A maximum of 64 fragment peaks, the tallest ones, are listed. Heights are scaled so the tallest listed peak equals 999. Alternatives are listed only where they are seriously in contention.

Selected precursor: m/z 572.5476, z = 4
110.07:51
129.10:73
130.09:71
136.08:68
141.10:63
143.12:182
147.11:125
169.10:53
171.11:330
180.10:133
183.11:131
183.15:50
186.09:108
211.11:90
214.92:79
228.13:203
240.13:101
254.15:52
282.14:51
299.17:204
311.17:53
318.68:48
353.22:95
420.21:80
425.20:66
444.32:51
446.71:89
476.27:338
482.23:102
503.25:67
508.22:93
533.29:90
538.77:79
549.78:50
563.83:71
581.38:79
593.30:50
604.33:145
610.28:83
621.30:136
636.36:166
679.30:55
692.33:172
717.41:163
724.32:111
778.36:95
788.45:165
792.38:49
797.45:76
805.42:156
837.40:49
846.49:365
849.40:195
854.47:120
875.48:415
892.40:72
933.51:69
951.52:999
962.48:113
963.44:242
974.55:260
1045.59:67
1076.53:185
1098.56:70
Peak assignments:
147.11,y1
444.32,y4
581.38,y5
797.45,y7
854.47,y8
951.52,y9
476.27,y9^2
1098.56,y10
549.78,y10^2
228.13,b2
299.17,b3
837.40,b8
503.25,b10^2
1076.53,b11
538.77,b11^2
129.10,y1-18
130.09,y1-17
933.51,y9-18
211.11,b2-17
282.14,b3-17
240.13,int PAA
353.22,int PAAL
508.22,int PGSEH
621.30,int PGSEHL
110.07,imm H
Leading candidate: INAVAHAC(cam)PAALM(ox)PGSEHLALK
Confidence: firm
Modifications: carbamidomethylation on C8 and oxidation on M13
Matched intensity: 41%
Backbone bonds with an ion: 12 of 21
Residues whose order the peaks leave open: I1-N2, V4-C8, P9-A10, S16-E17, L19-L21

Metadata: Sample details: organism: microbial mat metagenome (Epsilon- and Gammaproteobacteria); material: filamentous microbial biofilm; setting: shallow-water marine gas vent, about 3 m depth; extract: total protein, Laemmli buffer and urea, in-gel trypsin digest; method: label-free nanoLC-MS/MS, C18, Q Exactive HF, data-dependent acquisition. Proteins were digested with trypsin.